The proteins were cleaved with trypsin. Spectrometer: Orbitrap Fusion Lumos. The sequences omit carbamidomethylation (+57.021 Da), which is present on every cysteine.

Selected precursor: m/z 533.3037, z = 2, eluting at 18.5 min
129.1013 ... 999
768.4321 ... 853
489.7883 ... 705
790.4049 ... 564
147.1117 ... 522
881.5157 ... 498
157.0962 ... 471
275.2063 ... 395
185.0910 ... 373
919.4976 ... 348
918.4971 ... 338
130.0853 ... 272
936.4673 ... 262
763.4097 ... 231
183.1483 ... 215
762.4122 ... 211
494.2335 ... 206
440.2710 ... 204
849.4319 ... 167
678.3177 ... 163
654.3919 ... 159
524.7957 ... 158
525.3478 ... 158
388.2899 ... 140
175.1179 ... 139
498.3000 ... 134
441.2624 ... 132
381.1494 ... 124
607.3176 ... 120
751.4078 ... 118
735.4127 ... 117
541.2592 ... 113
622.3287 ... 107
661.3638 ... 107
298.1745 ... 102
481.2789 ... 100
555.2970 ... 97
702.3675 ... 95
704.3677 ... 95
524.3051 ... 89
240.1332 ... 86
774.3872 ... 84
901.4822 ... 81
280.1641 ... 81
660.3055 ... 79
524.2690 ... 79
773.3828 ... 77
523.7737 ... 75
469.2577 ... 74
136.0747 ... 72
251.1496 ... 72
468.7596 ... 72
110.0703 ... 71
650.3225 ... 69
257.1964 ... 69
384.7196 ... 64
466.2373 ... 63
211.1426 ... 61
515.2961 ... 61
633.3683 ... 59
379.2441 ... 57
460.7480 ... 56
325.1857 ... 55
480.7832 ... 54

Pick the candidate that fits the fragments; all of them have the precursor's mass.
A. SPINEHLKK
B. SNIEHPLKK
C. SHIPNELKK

A. The counts of b and y ions that match are 15 for A, 6 for B and 6 for C.

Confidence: confident, 99%
Fragment assignments: 129.1013 -> y1-H2O; 768.4321 -> y6; 489.7883 -> y8²⁺; 147.1117 -> y1; 881.5157 -> y7; 157.0962 -> a2; 275.2063 -> y2; 185.0910 -> b2; 919.4976 -> b8; 130.0853 -> y1-NH3; 183.1483 -> internal PI-CO; 494.2335 -> internal INEH; 678.3177 -> b6; 654.3919 -> y5; 524.7957 -> p-NH3²⁺; 525.3478 -> y4; 388.2899 -> y3; 441.2624 -> y7²⁺; 381.1494 -> internal NEH; 751.4078 -> y6-NH3; 541.2592 -> b5; 298.1745 -> b3; 481.2789 -> y8-NH3²⁺; 704.3677 -> internal PINEHL; 901.4822 -> b8-H2O; 280.1641 -> b3-H2O; 660.3055 -> b6-H2O; 773.3828 -> b7-H2O; 251.1496 -> internal HL; 110.0703 -> imm. H; 650.3225 -> a6; 257.1964 -> y2-H2O; 384.7196 -> y6²⁺; 211.1426 -> internal PI; 379.2441 -> internal HLK; 325.1857 -> internal PIN; 480.7832 -> y8-H2O²⁺